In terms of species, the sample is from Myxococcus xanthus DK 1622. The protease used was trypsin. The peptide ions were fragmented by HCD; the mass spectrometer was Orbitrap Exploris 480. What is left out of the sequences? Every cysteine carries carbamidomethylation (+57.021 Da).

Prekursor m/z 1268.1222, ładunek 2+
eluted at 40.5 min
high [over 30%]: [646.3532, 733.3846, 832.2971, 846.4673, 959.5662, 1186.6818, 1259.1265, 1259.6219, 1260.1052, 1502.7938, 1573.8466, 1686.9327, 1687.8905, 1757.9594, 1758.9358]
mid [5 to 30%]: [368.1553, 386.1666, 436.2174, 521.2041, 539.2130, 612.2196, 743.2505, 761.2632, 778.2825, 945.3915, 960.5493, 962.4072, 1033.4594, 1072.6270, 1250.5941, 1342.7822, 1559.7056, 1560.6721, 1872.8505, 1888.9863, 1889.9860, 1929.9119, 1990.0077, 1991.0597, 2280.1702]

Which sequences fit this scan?
  QQECTMALACGVNLILSPLSSSR (99%)

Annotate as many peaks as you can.
1259.6219 is precursor-17^2; 646.3532 is y6; 1573.8466 is y15; 733.3846 is y7; 1502.7938 is y14; 846.4673 is y8; 1186.6818 is y11; 1686.9327 is y16; 832.2971 is b7-17; 1259.1265 is precursor-18^2; 959.5662 is y9; 1757.9594 is y17; 1342.7822 is y13; 1889.9860 is y18+i; 1888.9863 is y18; 945.3915 is b8-17; 962.4072 is b8; 761.2632 is b6-17; 436.2174 is y4; 1990.0077 is y19; 1872.8505 is b17-17; 1033.4594 is b9; 1072.6270 is y10; 368.1553 is b3-18; 778.2825 is b6; 386.1666 is b3

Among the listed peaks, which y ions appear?
y4, y6, y7, y8, y9, y10, y11, y13, y14, y15, y16, y17, y18 and y19.

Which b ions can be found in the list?
b3, b6, b8 and b9.

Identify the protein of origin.
Polyketide synthase type I (MXAN_4529, Q1D3S6), residues 223 to 245.

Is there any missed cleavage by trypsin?
Zero.